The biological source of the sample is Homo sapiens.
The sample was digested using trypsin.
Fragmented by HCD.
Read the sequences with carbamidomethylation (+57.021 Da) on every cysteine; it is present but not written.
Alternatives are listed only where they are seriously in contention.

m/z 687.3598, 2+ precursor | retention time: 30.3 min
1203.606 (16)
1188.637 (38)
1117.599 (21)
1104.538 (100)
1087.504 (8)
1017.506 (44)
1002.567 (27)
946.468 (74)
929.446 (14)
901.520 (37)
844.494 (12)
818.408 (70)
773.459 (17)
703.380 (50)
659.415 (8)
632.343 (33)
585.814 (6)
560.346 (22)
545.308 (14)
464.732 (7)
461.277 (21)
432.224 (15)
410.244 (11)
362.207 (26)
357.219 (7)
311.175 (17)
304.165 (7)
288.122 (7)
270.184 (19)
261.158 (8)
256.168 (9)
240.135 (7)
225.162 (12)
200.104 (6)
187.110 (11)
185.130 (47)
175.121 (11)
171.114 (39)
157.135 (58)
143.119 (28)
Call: GIVSAQDASLQER (secure, 99%)
PTMs: none; Formula: C56H96N18O22; Theoretical neutral mass: 1372.6947 Da; Error: +7.6 ppm; Source protein: Centriolar coiled-coil protein of 110 kDa (CCP110, O43303); Location: 846-858; Protein's organism: Homo sapiens; Precursor neutral mass: 1372.705 Da; Order not fixed by the main ion series: G1-I2
Fragment annotation:
y(10) 1104.54
y(8) 946.47
y(7) 818.41
y(6) 703.38
y(9) 1017.51
b(2) 171.11
y(5) 632.34
a(2) 143.12
b(3) 270.18
y(11) 1203.61
y(3) 432.22
y(8)-NH3 929.45
y(4) 545.31
y(1) 175.12
b(5)-H2O 410.24
VS internal 187.11
y(10)-NH3 1087.50
y(8)-H2O++ 464.73
b(4) 357.22
y(2) 304.17
AQ internal 200.10